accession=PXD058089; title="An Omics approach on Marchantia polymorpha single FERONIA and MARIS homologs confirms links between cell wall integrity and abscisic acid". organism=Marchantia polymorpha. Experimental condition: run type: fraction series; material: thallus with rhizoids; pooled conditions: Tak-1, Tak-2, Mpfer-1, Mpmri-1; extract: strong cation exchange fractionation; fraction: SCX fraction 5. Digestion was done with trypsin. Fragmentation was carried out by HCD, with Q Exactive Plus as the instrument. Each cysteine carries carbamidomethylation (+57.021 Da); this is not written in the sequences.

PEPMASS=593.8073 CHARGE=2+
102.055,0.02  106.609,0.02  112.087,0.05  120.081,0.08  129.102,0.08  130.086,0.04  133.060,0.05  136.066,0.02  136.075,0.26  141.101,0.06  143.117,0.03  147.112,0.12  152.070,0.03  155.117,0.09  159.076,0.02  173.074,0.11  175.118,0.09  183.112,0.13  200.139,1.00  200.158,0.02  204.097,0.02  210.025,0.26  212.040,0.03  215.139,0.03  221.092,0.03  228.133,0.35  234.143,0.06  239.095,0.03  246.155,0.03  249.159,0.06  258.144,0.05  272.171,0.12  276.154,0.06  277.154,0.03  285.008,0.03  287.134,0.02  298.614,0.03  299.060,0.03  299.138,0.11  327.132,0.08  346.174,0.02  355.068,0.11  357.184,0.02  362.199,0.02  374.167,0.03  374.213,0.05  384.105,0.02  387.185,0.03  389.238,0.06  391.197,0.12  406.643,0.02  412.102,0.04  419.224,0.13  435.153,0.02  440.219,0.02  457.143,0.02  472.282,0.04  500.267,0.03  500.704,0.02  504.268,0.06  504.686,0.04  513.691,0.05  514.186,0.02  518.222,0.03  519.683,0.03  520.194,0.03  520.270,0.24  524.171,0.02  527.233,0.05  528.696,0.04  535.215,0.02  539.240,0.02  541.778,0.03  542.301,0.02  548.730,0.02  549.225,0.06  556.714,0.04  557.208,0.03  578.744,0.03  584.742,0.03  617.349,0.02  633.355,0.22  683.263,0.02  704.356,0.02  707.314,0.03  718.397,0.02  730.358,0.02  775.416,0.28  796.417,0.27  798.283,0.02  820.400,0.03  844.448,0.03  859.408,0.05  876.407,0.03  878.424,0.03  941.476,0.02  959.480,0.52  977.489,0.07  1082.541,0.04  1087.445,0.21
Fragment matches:
147.112  y1
234.143  y2
362.199  y3
419.224  y4
520.270  y5
633.355  y6
796.417  y7
959.480  y8
228.133  b2
391.197  b3
129.102  y1-H2O
130.086  y1-NH3
941.476  y8-H2O
374.167  b3-NH3
200.139  a2
159.076  internal-TG
215.139  internal-IT
249.159  internal-IY-CO
277.154  internal-IY
287.134  internal-TGQ
299.138  internal-YY-CO
327.132  internal-YY
440.219  internal-IYY
136.075  Imm-Y
Peptide call: NIYYITGQSK
Certainty: almost certain, 99%
Other contenders: n/a
Formula: C54H83N13O17
Error: -2.5 ppm
Cleavages seen: 8 of 9
Protein match: Endoplasmin homolog (AXG93_4324s1130, A0A176VZX9)
Location: 572-581
Taxon: Marchantia polymorpha
Measured neutral mass: 1185.600 Da
Residues the ladder does not order: N1-I2